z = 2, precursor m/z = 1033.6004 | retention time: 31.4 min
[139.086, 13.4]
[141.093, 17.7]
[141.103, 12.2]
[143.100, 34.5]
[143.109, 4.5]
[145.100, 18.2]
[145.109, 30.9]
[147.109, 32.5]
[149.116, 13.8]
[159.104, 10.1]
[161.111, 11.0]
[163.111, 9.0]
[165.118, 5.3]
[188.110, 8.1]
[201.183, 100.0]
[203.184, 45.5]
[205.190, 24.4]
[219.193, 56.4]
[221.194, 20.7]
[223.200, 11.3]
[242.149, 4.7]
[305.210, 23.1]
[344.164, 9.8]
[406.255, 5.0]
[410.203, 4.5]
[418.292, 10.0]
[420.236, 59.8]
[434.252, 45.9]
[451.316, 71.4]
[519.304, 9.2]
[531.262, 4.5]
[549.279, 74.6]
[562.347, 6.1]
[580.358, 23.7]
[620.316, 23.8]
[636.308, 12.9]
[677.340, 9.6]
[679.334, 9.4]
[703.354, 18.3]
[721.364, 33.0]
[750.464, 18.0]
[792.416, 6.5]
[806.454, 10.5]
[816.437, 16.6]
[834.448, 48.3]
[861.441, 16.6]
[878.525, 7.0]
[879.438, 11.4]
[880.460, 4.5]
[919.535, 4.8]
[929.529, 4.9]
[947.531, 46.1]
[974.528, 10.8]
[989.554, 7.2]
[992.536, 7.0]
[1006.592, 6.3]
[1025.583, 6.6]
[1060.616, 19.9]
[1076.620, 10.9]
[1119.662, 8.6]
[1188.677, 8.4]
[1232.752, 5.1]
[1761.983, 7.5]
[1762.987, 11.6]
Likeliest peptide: (+304.21)-EDATLLLQQGIEK(+304.21)
Est. probability: 0.99
Modified residues: an iTRAQ 8-plex tag on the N-terminus and an iTRAQ 8-plex tag on K13 | Calculated mass: 2065.1880 Da | Precursor error: -0.9 ppm | Intensity explained: 43% | Bond coverage: 11 of 12 | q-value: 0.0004 | Protein: Polyphosphate kinase-2-related domain-containing protein (MAE_61320, B0JKA0) | Residues: 40-52 | Observed mass: 2065.186 Da | Residues the ladder does not order: G10-I11
Labelled peaks:
[139.086, 13.4] [unknown]
[141.093, 17.7] [unknown]
[141.103, 12.2] [unknown]
[143.100, 34.5] [unknown]
[143.109, 4.5] [unknown]
[145.100, 18.2] [unknown]
[145.109, 30.9] [unknown]
[147.109, 32.5] [unknown]
[149.116, 13.8] [unknown]
[159.104, 10.1] [unknown]
[161.111, 11.0] [unknown]
[163.111, 9.0] [unknown]
[165.118, 5.3] [unknown]
[188.110, 8.1] [unknown]
[201.183, 100.0] [unknown]
[203.184, 45.5] [unknown]
[205.190, 24.4] [unknown]
[219.193, 56.4] [unknown]
[221.194, 20.7] [unknown]
[223.200, 11.3] [unknown]
[242.149, 4.7] [internal LQ]
[305.210, 23.1] [cleaved tag]
[344.164, 9.8] [unknown]
[406.255, 5.0] [a1]
[410.203, 4.5] [unknown]
[418.292, 10.0] [unknown]
[420.236, 59.8] [unknown]
[434.252, 45.9] [b1]
[451.316, 71.4] [y1]
[519.304, 9.2] [unknown]
[531.262, 4.5] [unknown]
[549.279, 74.6] [b2]
[562.347, 6.1] [y2-H2O]
[580.358, 23.7] [y2]
[620.316, 23.8] [b3]
[636.308, 12.9] [unknown]
[677.340, 9.6] [unknown]
[679.334, 9.4] [unknown]
[703.354, 18.3] [b4-H2O]
[721.364, 33.0] [b4]
[750.464, 18.0] [y4]
[792.416, 6.5] [unknown]
[806.454, 10.5] [a5]
[816.437, 16.6] [b5-H2O]
[834.448, 48.3] [b5]
[861.441, 16.6] [unknown]
[878.525, 7.0] [y5]
[879.438, 11.4] [unknown]
[880.460, 4.5] [unknown]
[919.535, 4.8] [a6]
[929.529, 4.9] [b6-H2O]
[947.531, 46.1] [b6]
[974.528, 10.8] [unknown]
[989.554, 7.2] [y6-NH3]
[992.536, 7.0] [unknown]
[1006.592, 6.3] [unknown]
[1025.583, 6.6] [unknown]
[1060.616, 19.9] [b7]
[1076.620, 10.9] [unknown]
[1119.662, 8.6] [y7]
[1188.677, 8.4] [b8]
[1232.752, 5.1] [y8]
[1761.983, 7.5] [unknown]
[1762.987, 11.6] [unknown]

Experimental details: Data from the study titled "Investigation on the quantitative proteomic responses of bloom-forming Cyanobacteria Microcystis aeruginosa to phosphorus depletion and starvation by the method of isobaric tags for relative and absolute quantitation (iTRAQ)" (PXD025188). In terms of species, the sample is from Microcystis aeruginosa. Sample details: strain: FACHB-905; material: cells; medium: BG-11 with varied phosphorus; time: 7 days; mixed conditions: phosphorus 5.4 mg/L (2 replicates), 0.054 mg/L (3 replicates), 0 mg/L (3 replicates); fraction: SCX fraction 5. Protein cleavage by trypsin. Data were collected with HCD fragmentation on Q Exactive HF.